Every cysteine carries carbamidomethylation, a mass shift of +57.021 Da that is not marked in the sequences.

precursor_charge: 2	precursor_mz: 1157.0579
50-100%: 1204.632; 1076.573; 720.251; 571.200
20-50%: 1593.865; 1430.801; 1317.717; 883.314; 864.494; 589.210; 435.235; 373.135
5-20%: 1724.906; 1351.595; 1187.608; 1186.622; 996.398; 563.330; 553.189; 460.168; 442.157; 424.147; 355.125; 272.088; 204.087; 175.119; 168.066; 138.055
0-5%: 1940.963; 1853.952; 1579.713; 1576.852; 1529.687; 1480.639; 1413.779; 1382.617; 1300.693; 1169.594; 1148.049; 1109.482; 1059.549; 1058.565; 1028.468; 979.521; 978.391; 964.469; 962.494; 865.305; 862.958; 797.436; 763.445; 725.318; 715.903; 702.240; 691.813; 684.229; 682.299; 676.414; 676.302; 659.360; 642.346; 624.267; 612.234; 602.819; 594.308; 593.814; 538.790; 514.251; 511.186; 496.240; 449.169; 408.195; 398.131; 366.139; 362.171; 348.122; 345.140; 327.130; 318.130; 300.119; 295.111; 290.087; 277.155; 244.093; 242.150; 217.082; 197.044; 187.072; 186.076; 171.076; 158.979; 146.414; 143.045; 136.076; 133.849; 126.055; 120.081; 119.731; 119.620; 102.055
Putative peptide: (fo)-GGETSEMYLIQPDTSIKPYR (90%)
Modified residues: formylation on the N-terminus | Calculated mass: 2312.0995 Da | Precursor mass error: +0.8 ppm | Bond coverage: 17 of 19 | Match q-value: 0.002 | From protein: Fibrinogen beta chain (Fgb, Q8K0E8) | Position in protein: 238-257 | Precursor neutral mass: 2312.101 Da | Residues whose order the peaks leave open: G1-G2, P18-Y19
Explained peaks: 1076.573 -> y9, 1204.632 -> y10, 571.200 -> b6-H2O, 720.251 -> b7, 589.210 -> b6, 1317.717 -> y11, 883.314 -> b8, 373.135 -> b4, 1430.801 -> y12, 435.235 -> y3, 864.494 -> y7, 1593.865 -> y13, 442.157 -> b5-H2O, 1187.608 -> y10-NH3, 272.088 -> b3, 563.330 -> y4, 996.398 -> b9, 1724.906 -> y14, 1186.622 -> y10-H2O, 460.168 -> b5, 175.119 -> y1, 355.125 -> b4-H2O, 702.240 -> b7-H2O, 763.445 -> y6, 865.305 -> b8-H2O, 408.195 -> internal-MYL, 979.521 -> y8, 593.814 -> y10-H2O(2+), 300.119 -> internal-ETS-H2O, 594.308 -> y10-NH3(2+), 797.436 -> y13(2+), 348.122 -> internal-SEM, 345.140 -> a4, 676.414 -> y5, 1853.952 -> y15, 642.346 -> internal-PDTSIK, 277.155 -> internal-YL, 1109.482 -> b10, 1300.693 -> y11-NH3, 978.391 -> b9-H2O, 1059.549 -> y9-NH3, 102.055 -> immonium E, 1058.565 -> y9-H2O, 1413.779 -> y12-NH3, 295.111 -> internal-MY, 511.186 -> internal-SEMY, 318.130 -> internal-ETS, 862.958 -> y14(2+), 136.076 -> immonium Y, 514.251 -> internal-PDTSI, 217.082 -> internal-SE, 242.150 -> internal-IQ, 1940.963 -> y16, 449.169 -> internal-TSEM, 1148.049 -> p-H2O(2+), 715.903 -> y12(2+), 659.360 -> y11(2+), 187.072 -> internal-GE, 244.093 -> a3, 962.494 -> y8-NH3, 143.045 -> b2, 602.819 -> y10(2+)

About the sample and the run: The sample under study is from Mus musculus. Conditions of this sample: material: blood plasma. The digestion used trypsin. Dissociation method: HCD.